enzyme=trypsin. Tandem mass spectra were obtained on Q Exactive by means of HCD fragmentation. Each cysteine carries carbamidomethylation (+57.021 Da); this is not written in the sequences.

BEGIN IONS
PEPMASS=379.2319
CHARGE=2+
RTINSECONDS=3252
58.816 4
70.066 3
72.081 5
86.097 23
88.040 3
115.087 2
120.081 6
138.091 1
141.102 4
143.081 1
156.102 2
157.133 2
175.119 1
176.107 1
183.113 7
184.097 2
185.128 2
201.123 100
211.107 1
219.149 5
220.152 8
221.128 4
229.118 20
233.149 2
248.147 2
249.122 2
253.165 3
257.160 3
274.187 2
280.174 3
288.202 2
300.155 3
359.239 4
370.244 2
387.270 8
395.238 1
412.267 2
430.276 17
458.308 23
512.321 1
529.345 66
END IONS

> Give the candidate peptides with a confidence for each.
DLAALRV [very likely]

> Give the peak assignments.
y2 274.187 | y3 387.270 | y4 458.308 | y5 529.345 | b2 229.118 | b3 300.155 | y2-NH3 257.160 | y3-NH3 370.244 | y5-NH3 512.321 | b2-H2O 211.107 | a1 88.040 | a2 201.123 | AA-CO internal 115.087 | AA internal 143.081 | LA-CO internal 157.133 | LA internal 185.128 | AALR internal 412.267 | V immonium 72.081 | L/I immonium 86.097